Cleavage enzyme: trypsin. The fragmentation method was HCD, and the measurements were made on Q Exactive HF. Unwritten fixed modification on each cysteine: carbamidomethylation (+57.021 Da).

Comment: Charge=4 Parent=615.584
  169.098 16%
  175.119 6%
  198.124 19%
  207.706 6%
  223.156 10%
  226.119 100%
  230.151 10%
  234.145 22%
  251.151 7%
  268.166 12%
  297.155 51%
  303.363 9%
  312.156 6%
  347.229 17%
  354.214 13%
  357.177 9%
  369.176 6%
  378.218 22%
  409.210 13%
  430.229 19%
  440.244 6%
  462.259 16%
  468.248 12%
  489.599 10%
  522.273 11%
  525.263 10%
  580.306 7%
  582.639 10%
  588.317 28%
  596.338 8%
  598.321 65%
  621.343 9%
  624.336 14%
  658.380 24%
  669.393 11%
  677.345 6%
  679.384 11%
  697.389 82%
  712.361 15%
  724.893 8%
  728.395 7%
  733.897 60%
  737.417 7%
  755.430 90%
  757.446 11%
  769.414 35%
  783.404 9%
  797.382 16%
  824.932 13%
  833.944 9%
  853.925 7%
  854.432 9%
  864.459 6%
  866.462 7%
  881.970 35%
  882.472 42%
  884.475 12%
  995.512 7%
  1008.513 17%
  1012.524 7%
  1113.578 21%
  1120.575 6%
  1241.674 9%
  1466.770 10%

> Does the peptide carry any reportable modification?
No modifications to list.

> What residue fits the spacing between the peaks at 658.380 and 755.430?
Observed difference: 97.050. Matching residue: proline (P). Residue mass: 97.053.

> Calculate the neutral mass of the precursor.
The m/z less the proton mass (1.00728), all multiplied by 4, is 2458.307 Da.

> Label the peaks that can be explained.
226.119 [int PQ], 755.430 [y7], 697.389 [b7], 598.321 [b6], 733.897 [y13++], 297.155 [int PQA], 882.472 [y16++ 13C], 881.970 [y16++], 769.414 [y14++], 588.317 [y16+++], 658.380 [y6], 234.145 [y2], 378.218 [y7++], 1113.578 [y10], 198.124 [int PQ-CO], 430.229 [b4], 347.229 [y3], 462.259 [y4], 169.098 [int PA], 712.361 [int PQKTQE], 354.214 [int PQK], 409.210 [int PPVD], 824.932 [y15-NH3++], 268.166 [int PAV], 884.475 [y8], 679.384 [b7-H2O], 669.393 [a7], 489.599 [y13+++], 230.151 [b2], 1466.770 [y13], 621.343 [y11++], 1241.674 [y11], 724.893 [y13-H2O++], 995.512 [y9-NH3], 1012.524 [y9], 737.417 [y7-H2O], 866.462 [y8-H2O], 580.306 [b6-H2O], 312.156 [int PVD], 369.176 [int AEPA]

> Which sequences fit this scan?
TKAEPAVPQAPQKTQEPPVDLSK
Conf.: 99%
Runners-up: none